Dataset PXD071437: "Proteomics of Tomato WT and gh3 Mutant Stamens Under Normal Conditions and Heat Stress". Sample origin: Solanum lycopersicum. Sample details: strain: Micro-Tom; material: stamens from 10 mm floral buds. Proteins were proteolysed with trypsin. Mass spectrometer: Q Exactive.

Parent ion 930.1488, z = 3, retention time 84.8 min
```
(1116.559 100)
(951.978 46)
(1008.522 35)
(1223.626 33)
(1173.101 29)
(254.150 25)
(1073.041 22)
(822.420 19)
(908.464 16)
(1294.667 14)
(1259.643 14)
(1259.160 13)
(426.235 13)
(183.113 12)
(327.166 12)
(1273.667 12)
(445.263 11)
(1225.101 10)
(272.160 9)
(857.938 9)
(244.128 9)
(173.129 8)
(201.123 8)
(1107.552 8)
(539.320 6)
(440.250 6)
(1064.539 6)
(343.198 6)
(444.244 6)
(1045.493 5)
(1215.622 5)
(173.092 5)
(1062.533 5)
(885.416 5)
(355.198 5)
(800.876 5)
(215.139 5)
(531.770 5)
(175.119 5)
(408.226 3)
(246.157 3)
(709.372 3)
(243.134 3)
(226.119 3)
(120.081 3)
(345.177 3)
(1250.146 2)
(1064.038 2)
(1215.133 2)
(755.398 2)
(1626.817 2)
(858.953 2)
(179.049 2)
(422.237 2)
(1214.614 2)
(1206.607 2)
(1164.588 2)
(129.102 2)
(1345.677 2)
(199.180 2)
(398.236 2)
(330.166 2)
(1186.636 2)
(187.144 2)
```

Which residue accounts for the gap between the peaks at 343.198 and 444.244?
The difference is 101.046, which corresponds to threonine (T), residue mass 101.048.

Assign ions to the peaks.
175.119 (y_1), 445.263 (y_3), 1062.533 (y_10), 531.770 (y_10^2), 709.372 (y_13^2), 822.420 (y_15^2), 857.938 (y_16^2), 908.464 (y_17^2), 951.978 (y_18^2), 1008.522 (y_19^2), 1073.041 (y_20^2), 1116.559 (y_21^2), 1173.101 (y_22^2), 1223.626 (y_23^2), 1294.667 (y_25^2), 201.123 (b_2), 272.160 (b_3), 343.198 (b_4), 444.244 (b_5), 1045.493 (y_10-NH3), 1626.817 (y_15-NH3), 1064.038 (y_20-H2O^2), 1064.539 (y_20-NH3^2), 1107.552 (y_21-H2O^2), 1164.588 (y_22-NH3^2), 1214.614 (y_23-H2O^2), 1250.146 (y_24-H2O^2), 183.113 (b_2-H2O), 254.150 (b_3-H2O), 426.235 (b_5-H2O), 539.320 (b_6-H2O), 755.398 (b_8-H2O), 173.129 (a_2), 173.092 (internal-TA), 187.144 (internal-TI-CO), 215.139 (internal-TI), 226.119 (internal-TAA-H2O), 243.134 (internal-EL), 244.128 (internal-TAA), 330.166 (internal-ISE), 345.177 (internal-TAAT)

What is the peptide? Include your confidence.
{"VTAATISELSTAPELLEGTGSLSDNRR": "99%"}

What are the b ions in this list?
b2, b3, b4 and b5.

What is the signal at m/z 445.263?
Peak m/z 445.263 -> y_3: the last 3 residues (NRR), charge 1+.